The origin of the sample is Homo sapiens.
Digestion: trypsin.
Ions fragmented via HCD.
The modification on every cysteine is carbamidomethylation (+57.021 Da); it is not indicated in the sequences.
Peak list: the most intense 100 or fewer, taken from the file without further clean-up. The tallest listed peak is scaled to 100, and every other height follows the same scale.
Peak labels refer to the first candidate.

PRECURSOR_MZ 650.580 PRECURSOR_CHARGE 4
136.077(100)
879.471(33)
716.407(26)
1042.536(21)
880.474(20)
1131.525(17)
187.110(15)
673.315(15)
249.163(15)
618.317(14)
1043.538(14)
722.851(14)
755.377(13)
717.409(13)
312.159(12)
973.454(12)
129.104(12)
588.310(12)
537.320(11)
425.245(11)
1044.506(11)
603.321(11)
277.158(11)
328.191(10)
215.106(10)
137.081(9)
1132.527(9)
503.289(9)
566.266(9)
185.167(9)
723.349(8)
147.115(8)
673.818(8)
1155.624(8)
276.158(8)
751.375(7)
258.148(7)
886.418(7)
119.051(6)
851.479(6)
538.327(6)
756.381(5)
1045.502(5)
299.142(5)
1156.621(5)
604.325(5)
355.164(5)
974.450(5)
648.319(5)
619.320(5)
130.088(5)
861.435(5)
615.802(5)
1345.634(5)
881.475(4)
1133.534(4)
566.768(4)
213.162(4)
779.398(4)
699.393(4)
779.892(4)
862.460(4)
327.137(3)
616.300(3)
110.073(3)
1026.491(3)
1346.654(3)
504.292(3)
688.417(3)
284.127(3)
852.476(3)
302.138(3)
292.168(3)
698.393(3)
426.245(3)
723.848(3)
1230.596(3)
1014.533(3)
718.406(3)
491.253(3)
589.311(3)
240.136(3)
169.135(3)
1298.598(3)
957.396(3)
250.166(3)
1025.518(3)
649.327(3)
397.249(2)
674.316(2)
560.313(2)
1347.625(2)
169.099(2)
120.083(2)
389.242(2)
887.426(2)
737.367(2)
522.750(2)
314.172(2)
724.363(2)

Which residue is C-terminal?
Lysine, written K.

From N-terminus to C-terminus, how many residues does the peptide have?
Peptide length = 22 residues.

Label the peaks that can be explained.
y1+	147.115
y2+	276.158
y3+	389.242
y4+	503.289
y5+	618.317
y6+	755.377
y7+	886.418
y8+	973.454
y9++	522.750
y10+	1131.525
y10++	566.266
y11+	1230.596
y11++	615.802
y12++	673.315
y13++	722.851
y14++	779.398
b2+	292.168
b5+	603.321
b6+	716.407
b7+	879.471
b8+	1042.536
b9+	1155.624
y1-H2O+	129.104
y1-NH3+	130.088
y2-H2O+	258.148
y6-H2O+	737.367
b6-H2O+	698.393
b8-NH3+	1025.518
a7+	851.479
internal VS-H2O	169.099
internal LV-CO	185.167
internal VS	187.110
internal LV	213.162
internal VD	215.106
internal LY-CO	249.163
internal LY	277.158
internal DVS-H2O	284.127
internal YY-CO	299.142
internal DVS	302.138
internal PVD	312.159
internal VDV	314.172
internal YY	327.137
internal VDL	328.191
internal PVDL	425.245
internal VDLY	491.253
internal PVDLY	588.310
internal PVDLYY	751.375
immonium H	110.073
immonium Y	136.077
immonium Y iso1	137.081
internal LY-CO iso1	250.166
internal PVDL iso1	426.245
y4+ iso1	504.292
y10++ iso1	566.768
internal PVDLY iso1	589.311
b5+ iso1	604.325
y11++ iso1	616.300
y5+ iso1	619.320
y12++ iso1	673.818
y12++ iso2	674.316
b6+ iso1	717.409
b6+ iso2	718.406
y13++ iso1	723.349
y13++ iso2	723.848
y6+ iso1	756.381
a7+ iso1	852.476
b7+ iso1	880.474
b7+ iso2	881.475
y7+ iso1	887.426
y8+ iso1	974.450
b8+ iso1	1043.538
y10+ iso1	1132.527
y10+ iso2	1133.534
b9+ iso1	1156.621

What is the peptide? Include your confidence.
KYPVDLYYLVDVSASMHN[Deamidated]NIEK (95%)

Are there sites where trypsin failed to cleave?
1 missed: after K1.

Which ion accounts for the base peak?
Ion: immonium Y. m/z: 136.077. Corresponds to the immonium ion of tyrosine.

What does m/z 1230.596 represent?
You are looking at y11+ at m/z 1230.596, which corresponds to the last 11 residues (VSASMHNNIEK), charge 1+.

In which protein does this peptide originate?
Integrin beta-8 (ITGB8, P26012), residues 144 to 165.